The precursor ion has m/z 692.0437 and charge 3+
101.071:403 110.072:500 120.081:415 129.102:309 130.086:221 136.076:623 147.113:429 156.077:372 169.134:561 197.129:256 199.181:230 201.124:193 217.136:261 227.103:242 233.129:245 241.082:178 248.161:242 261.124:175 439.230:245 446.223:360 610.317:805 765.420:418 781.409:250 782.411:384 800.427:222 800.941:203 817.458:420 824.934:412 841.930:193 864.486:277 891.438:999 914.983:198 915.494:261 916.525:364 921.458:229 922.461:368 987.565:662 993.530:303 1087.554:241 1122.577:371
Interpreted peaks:
y1+ +K 147.11
y7+ 891.44
y7++ 446.22
y9+ +PV 1087.55
b7+ 817.46
b8+ +V 916.53
b9+ +A 987.57
y1-H2O+ 129.10
y1-NH3+ 130.09
b7-NH3+ 800.43
imm(H) 110.07
imm(F) 120.08
Ranked matches:
1. VAFRETIVAPVPFDFTHK [0.90]
PTMs: none
Molecular formula: C99H148N24O25
Theoretical neutral mass: 2073.1047 Da
Explained intensity: 37%
Backbone bonds with an ion: 5 of 17
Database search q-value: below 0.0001
Protein: Elongation factor G, mitochondrial (Gfm1, Q8K0D5)
Location: 523-540
Species: Mus musculus
Observed mass: 2073.109 Da

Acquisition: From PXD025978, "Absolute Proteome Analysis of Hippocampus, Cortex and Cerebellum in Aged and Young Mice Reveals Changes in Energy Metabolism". The sample derives from Mus musculus. Experimental condition: strain: C57BL/10J; extract: SDS lysate, MED FASP LysC and trypsin digest. The protease used was trypsin. The spectra come from Q Exactive HF, and fragmentation was by HCD.